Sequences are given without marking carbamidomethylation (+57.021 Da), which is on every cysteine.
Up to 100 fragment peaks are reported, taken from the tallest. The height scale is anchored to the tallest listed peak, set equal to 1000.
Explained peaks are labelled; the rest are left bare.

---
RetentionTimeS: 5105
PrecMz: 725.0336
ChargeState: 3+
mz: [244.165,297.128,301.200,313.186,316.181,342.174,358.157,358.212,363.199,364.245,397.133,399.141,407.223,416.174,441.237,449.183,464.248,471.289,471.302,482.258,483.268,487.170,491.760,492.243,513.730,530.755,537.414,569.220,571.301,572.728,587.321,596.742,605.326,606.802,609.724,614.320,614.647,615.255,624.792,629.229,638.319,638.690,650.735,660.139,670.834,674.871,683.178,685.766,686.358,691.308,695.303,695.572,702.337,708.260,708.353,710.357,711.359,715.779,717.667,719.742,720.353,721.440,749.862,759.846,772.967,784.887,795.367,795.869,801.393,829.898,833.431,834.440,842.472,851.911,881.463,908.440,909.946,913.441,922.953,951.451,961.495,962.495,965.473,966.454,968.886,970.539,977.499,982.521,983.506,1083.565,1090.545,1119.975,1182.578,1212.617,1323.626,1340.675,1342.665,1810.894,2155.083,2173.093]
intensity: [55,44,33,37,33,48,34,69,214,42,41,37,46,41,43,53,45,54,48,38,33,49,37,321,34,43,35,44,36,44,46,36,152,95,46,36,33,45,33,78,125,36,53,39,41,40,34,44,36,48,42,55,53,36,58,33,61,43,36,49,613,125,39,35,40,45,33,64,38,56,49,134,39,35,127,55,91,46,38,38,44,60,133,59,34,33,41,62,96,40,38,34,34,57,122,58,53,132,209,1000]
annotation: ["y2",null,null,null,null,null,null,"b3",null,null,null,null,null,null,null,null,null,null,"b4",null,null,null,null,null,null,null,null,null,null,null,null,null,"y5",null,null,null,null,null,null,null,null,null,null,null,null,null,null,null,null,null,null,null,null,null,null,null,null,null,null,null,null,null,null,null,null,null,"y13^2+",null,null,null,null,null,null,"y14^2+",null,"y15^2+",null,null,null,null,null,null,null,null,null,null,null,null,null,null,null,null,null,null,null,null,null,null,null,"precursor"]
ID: MIIIILIMMMM[Oxidation]MSMMVPK
Reliability: 20%
Lower-ranked matches: MIIIILIMMMMMSMM[Oxidation]VPK [15%]; MIIIILIMMM[Oxidation]MMSMMVPK [15%]; MIIIILIMMMMMSM[Oxidation]MVPK [10%]
The fragments leave the site open.

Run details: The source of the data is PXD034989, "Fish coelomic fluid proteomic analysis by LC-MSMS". Cleaved with trypsin. Spectra from timsTOF Pro.